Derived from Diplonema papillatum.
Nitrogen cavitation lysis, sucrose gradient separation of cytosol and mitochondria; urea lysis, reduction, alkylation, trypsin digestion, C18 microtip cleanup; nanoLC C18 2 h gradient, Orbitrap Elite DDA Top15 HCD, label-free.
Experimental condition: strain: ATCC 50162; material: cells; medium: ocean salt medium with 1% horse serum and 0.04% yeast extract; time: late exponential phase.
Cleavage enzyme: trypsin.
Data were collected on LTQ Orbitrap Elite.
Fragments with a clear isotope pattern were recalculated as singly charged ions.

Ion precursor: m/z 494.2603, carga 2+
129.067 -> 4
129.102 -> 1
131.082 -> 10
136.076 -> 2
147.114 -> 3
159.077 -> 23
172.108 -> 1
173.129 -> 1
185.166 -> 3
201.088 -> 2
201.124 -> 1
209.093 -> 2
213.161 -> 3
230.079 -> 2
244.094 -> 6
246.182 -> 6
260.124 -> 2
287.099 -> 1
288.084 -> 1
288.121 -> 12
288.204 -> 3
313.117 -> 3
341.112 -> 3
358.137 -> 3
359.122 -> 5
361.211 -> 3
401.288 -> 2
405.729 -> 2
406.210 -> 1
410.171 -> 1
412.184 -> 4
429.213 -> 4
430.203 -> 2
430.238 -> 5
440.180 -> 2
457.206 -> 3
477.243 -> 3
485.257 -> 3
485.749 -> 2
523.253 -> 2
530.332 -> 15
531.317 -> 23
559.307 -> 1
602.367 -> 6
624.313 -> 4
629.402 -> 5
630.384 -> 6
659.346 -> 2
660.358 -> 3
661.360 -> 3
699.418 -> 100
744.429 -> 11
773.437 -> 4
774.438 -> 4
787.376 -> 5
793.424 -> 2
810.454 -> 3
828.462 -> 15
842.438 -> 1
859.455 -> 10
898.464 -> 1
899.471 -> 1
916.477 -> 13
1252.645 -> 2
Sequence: AGDNVGLN(+0.98)VK
ID confidence: 98%
Modified residues: deamidation on N8
Calculated monoisotopic mass: 986.5033 Da
Mass error: +2.8 ppm
Explained intensity: 28%
Cleavages seen: 8 of 9
Protein: Elongation factor 1 alpha-like protein (C1K9U9)
Location: 313-322
Neutral mass: 986.506 Da
Order not fixed by the main ion series: G6-L7
Explained peaks: 147.114 y1, 246.182 y2, 361.211 y3, 531.317 y5, 630.384 y6, 744.429 y7, 859.455 y8, 916.477 y9, 129.067 b2, 244.094 b3, 358.137 b4, 457.206 b5, 129.102 y1-H2O, 842.438 y8-NH3, 898.464 y9-H2O, 341.112 b4-NH3, 440.180 b5-NH3, 429.213 a5, 485.257 prec-H2O²⁺, 485.749 prec-NH3²⁺, 287.099 internal-GDN